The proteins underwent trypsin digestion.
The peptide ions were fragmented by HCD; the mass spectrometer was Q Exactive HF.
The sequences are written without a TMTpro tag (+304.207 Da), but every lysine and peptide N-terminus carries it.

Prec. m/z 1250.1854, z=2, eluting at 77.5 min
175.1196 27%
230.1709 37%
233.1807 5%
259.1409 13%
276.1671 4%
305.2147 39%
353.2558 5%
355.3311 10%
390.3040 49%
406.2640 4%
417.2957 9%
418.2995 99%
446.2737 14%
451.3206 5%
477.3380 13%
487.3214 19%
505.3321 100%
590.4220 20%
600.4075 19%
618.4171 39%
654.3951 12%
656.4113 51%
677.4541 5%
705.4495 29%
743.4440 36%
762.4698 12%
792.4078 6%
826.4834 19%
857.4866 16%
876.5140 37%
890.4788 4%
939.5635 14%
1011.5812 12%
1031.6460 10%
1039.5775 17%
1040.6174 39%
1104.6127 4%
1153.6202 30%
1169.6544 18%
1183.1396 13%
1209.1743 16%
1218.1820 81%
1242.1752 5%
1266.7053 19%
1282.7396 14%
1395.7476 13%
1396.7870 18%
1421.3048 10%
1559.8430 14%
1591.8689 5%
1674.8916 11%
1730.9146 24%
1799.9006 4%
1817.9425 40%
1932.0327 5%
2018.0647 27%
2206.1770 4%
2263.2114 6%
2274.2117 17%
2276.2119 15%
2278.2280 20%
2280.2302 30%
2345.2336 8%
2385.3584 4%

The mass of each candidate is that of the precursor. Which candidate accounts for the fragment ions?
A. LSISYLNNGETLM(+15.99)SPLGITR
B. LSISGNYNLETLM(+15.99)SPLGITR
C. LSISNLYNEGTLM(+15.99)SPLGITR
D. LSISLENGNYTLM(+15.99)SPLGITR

Final answer: B, LSISGNYNLETLM(+15.99)SPLGITR.

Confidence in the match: very strong
Assigned peaks: y1 = 175.12, y2 = 276.17, y4 = 446.27, y6 = 656.41, y7 = 743.44, y8 = 890.48, y10 = 1104.61, b1 = 418.30, b2 = 505.33, b3 = 618.42, b4 = 705.45, b5 = 762.47, b6 = 876.51, b7 = 1039.58, b8 = 1153.62, b9 = 1266.71, b10 = 1395.75, y2-NH3 = 259.14, y8-CH4SO = 826.48, y9-CH4SO = 939.56, y10-CH4SO = 1040.62, y11-CH4SO = 1169.65, y12-CH4SO = 1282.74, y13-CH4SO = 1396.79, y14-CH4SO = 1559.84, y16-CH4SO = 1730.91, y17-CH4SO = 1817.94, y19-CH4SO = 2018.06, b2-H2O = 487.32, b3-H2O = 600.41, b12-H2O = 1591.87, b18-H2O = 2206.18, a1 = 390.30, a2 = 477.34, a3 = 590.42, a4 = 677.45, a7 = 1011.58, precursor-CH4SO++ = 1218.18, intact tag = 305.21